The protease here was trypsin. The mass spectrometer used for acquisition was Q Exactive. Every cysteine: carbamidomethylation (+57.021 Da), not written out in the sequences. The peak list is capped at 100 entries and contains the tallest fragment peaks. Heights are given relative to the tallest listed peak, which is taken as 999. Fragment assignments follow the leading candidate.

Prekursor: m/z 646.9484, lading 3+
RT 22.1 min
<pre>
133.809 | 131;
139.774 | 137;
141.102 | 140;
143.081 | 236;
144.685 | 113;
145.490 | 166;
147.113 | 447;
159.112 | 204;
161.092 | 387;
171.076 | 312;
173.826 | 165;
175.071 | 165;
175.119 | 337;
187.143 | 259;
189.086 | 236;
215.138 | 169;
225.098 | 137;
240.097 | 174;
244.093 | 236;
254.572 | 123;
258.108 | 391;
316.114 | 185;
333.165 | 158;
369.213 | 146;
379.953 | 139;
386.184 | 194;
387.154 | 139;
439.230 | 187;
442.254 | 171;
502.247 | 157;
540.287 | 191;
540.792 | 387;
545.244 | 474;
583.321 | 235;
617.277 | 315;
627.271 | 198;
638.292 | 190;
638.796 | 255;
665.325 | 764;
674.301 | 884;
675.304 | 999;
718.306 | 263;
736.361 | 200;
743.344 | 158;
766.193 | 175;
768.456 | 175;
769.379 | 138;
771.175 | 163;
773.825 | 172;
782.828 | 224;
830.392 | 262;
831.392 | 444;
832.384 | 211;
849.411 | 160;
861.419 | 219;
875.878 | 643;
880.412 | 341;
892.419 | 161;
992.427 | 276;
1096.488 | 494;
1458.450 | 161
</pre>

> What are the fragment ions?
175.119 [y_1 +R]; 439.230 [y_3 +YT]; 665.325 [y_5 +PE]; 333.165 [y_5 2+]; 736.361 [y_6 +A]; 880.412 [y_8 +GS]; 1096.488 [y_10 +SE]; 617.277 [y_11 2+ +H]; 718.306 [y_13 2+ +SD]; 782.828 [y_14 2+ +E]; 875.878 [y_16 2+ +SV]; 189.086 [b_2 +ST]; 992.427 [y_9-NH3]; 773.825 [y_14-H2O 2+]; 171.076 [b_2-H2O]; 258.108 [b_3-H2O]; 161.092 [a_2]

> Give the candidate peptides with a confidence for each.
STSVESDHSEGSAPEYTR - 0.99

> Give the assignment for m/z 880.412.
The ion observed at m/z 880.412 is y_8. It represents the last 8 residues (GSAPEYTR), charge 1+.

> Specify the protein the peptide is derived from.
Supervillin d (svild, A0A671UP99), residues 265 to 282.